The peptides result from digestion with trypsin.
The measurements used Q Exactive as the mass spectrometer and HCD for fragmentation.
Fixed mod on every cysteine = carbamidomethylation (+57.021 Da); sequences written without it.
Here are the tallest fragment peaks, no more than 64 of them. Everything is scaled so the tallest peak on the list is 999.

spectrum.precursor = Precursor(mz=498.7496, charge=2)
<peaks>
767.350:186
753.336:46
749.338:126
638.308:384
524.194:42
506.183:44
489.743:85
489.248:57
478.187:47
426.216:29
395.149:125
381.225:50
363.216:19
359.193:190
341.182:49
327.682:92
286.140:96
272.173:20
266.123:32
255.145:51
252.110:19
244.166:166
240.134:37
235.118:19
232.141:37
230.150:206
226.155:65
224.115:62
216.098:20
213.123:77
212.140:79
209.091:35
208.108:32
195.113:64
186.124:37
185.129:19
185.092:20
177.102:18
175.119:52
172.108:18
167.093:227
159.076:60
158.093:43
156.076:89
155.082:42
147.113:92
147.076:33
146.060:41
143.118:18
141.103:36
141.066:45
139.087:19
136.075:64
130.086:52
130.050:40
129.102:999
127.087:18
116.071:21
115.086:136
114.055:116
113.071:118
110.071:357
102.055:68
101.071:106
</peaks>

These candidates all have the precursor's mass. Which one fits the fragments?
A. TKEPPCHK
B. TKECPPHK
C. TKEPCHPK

C

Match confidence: 0.99
Peaks accounted for:
102.055  immonium E
110.071  immonium H
129.102  y1-H2O
130.086  y1-NH3
147.113  y1
212.140  b2-H2O
213.123  b2-NH3
226.155  y2-H2O
230.150  b2
244.166  y2
341.182  b3-H2O
359.193  b3
363.216  y3-H2O
381.225  y3
395.149  internal PCH
489.743  precursor-H2O^2
524.194  internal EPCH
638.308  y5
749.338  y6-H2O
753.336  b6
767.350  y6